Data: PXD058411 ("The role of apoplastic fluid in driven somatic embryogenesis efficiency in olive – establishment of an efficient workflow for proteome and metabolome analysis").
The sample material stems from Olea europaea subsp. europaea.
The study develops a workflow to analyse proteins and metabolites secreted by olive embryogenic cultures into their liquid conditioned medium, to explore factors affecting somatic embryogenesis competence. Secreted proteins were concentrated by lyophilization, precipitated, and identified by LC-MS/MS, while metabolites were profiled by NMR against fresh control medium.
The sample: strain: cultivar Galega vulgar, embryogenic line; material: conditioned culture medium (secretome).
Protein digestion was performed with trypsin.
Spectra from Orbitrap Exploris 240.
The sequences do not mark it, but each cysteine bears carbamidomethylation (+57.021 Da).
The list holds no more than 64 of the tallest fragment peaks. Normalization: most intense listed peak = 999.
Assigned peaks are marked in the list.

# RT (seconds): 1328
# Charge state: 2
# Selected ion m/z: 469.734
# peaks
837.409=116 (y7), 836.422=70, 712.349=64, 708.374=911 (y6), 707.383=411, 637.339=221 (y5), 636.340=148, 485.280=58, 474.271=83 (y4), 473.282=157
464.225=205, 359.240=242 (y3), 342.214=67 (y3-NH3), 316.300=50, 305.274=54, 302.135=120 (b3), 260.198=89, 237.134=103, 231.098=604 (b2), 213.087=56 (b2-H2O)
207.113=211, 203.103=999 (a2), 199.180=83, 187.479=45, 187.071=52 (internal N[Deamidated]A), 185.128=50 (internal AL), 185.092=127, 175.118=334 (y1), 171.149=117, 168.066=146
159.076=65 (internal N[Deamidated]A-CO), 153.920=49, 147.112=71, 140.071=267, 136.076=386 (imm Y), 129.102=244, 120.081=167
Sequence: TEAYN[Deamidated]ALR (90%)
Mods: deamidation on N5
Intensity explained: 59%
Cleavages seen: 6 of 7
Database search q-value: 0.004
Residues the ladder does not order: A6-L7